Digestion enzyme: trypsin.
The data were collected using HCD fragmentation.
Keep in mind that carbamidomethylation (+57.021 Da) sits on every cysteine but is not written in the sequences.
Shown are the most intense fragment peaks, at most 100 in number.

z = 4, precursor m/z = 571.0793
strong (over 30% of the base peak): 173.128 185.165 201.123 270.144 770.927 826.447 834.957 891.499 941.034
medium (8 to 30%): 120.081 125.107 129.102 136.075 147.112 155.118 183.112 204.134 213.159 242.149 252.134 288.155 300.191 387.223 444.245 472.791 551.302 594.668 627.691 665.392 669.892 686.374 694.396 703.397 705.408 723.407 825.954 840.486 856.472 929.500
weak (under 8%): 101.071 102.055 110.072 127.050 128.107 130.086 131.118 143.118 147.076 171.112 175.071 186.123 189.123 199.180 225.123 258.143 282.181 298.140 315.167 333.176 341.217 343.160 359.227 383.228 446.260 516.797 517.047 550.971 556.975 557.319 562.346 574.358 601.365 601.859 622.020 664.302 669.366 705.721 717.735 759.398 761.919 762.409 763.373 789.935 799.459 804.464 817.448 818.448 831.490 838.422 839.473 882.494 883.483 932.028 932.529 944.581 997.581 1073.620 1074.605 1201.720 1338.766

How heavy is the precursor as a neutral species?
Subtract 1.00728 from the m/z and multiply the result by 4: 2280.288 Da.

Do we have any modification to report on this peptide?
No.

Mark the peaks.
y1 +K 147.11 | y2 +G 204.13 | y3 +E 333.18 | y4 +L 446.26 | y5 +K 574.36 | y6 +E 703.40 | y7 +K 831.49 | y8 +I 944.58 | y8^2+ 472.79 | y9 +E 1073.62 | y10 +K 1201.72 | y10^2+ 601.37 | y11 +H 1338.77 | y11^2+ 669.89 | y12^2+ +A 705.41 | y13^2+ +M 770.93 | y14^2+ +Q 834.96 | y14^3+ 556.98 | y15^2+ +I 891.50 | y15^3+ 594.67 | y16^2+ +V 941.03 | y16^3+ 627.69 | y17^2+ +L 997.58 | y17^3+ 665.39 | y18^3+ +S 694.40 | y19^3+ +S 723.41 | b2 +LS 201.12 | b3 +S 288.16 | b12^2+ 669.37 | y1-H2O 129.10 | y1-NH3 130.09 | y2-H2O 186.12 | y3-H2O 315.17 | y6-NH3 686.37 | y13-H2O^2+ 761.92 | y13-NH3^2+ 762.41 | y14-H2O^2+ 825.95 | y14-NH3^2+ 826.45 | y15-H2O^2+ 882.49 | y16-H2O^2+ 932.03 | b2-H2O 183.11 | b3-H2O 270.14 | b4-H2O 383.23 | a2 173.13 | int SS-CO 147.08 | int SS 175.07 | int LV-CO 185.17 | int LV 213.16 | int IQ 242.15 | int KE 258.14 | int SLV-H2O 282.18 | int SLV 300.19 | int VIQ 341.22 | int SSLV 387.22 | Imm-Q 101.07 | Imm-E 102.06 | Imm-H 110.07 | y16-H2O^2+ isotope 932.53

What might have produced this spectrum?
LSSLVIQMAHKEIKEKLEGK
Probability correct: 99%
Other possibilities: none

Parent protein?
A-kinase anchor protein 4 (AKAP4, Q5JQC9), residues 224 to 243.

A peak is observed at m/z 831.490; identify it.
m/z 831.490: y7, the last 7 residues (KEKLEGK), charge 1+.

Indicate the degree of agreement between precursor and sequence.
+0.2 ppm, based on a calculated m/z of 571.0792.

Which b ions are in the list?
b2, b3 and b12.